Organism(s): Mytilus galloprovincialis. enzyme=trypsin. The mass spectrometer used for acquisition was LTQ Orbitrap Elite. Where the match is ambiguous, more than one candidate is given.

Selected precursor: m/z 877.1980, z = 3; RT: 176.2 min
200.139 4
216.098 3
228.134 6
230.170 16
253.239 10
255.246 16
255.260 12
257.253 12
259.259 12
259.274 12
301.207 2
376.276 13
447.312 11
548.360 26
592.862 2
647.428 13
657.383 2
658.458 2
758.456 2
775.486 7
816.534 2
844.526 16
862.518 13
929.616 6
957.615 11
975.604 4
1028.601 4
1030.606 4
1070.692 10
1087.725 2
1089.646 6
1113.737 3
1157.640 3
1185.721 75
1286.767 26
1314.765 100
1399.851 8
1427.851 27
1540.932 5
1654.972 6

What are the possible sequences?
[+229.1629]-AK[+229.1629]GEILDEIINLSQVTAK[+229.1629]
Assignment confidence: confident

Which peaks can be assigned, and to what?
b(8) = 1314.77, b(7) = 1185.72, b(9) = 1427.85, a(8) = 1286.77, y(3) = 548.36, b(4) = 844.53, tag ion = 230.17, y(6) = 862.52, y(4) = 647.43, y(1) = 376.28, y(2) = 447.31, b(5) = 957.62, b(6) = 1070.69, a(9) = 1399.85, y(5) = 775.49, y(8) = 1089.65, a(5) = 929.62, internal-IN = 228.13, b(11) = 1654.97, b(10) = 1540.93, internal-IN-CO = 200.14, y(7) = 975.60, internal-SQ = 216.10, y(9)-H2O^2+ = 592.86, b(2) = 658.46, y(5)-NH3 = 758.46, b(1) = 301.21, a(4) = 816.53

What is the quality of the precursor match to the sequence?
The calculated m/z is 877.1963, so the error is +1.9 ppm.

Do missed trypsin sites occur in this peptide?
The sequence shows 1: after K2.